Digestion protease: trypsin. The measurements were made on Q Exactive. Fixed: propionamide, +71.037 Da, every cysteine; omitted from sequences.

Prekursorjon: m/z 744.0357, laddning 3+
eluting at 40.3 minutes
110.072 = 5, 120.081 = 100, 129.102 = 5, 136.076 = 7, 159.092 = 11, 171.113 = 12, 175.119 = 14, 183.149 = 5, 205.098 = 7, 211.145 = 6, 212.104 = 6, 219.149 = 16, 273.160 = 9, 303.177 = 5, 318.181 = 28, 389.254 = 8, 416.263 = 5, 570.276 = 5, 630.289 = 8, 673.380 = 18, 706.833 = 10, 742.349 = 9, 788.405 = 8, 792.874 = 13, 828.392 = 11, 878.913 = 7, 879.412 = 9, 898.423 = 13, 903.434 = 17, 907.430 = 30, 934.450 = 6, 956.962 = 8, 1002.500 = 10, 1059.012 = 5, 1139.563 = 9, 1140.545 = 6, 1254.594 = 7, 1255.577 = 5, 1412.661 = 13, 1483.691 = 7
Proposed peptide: IGFVGTATAGTDHVDDAWLQR (very high, 99%)
Mods: none
Precursor error: +1.7 ppm
Matched intensity: 81%
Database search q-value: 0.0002
Fragment ions:
110.072 = 5 = imm H, 120.081 = 100 = imm F, 129.102 = 5 = none, 136.076 = 7 = none, 159.092 = 11 = imm W, 171.113 = 12 = b2, 175.119 = 14 = y1, 183.149 = 5 = none, 205.098 = 7 = internal GF, 211.145 = 6 = none, 212.104 = 6 = none, 219.149 = 16 = none, 273.160 = 9 = none, 303.177 = 5 = y2, 318.181 = 28 = b3, 389.254 = 8 = none, 416.263 = 5 = y3, 570.276 = 5 = none, 630.289 = 8 = none, 673.380 = 18 = y5, 706.833 = 10 = y12++, 742.349 = 9 = y13++, 788.405 = 8 = y6, 792.874 = 13 = y14++, 828.392 = 11 = y15++, 878.913 = 7 = y16++, 879.412 = 9 = y16++ M+1, 898.423 = 13 = y17-H2O++, 903.434 = 17 = y7, 907.430 = 30 = y17++, 934.450 = 6 = none, 956.962 = 8 = y18++, 1002.500 = 10 = y8, 1059.012 = 5 = y20++, 1139.563 = 9 = y9, 1140.545 = 6 = none, 1254.594 = 7 = y10, 1255.577 = 5 = none, 1412.661 = 13 = y12, 1483.691 = 7 = y13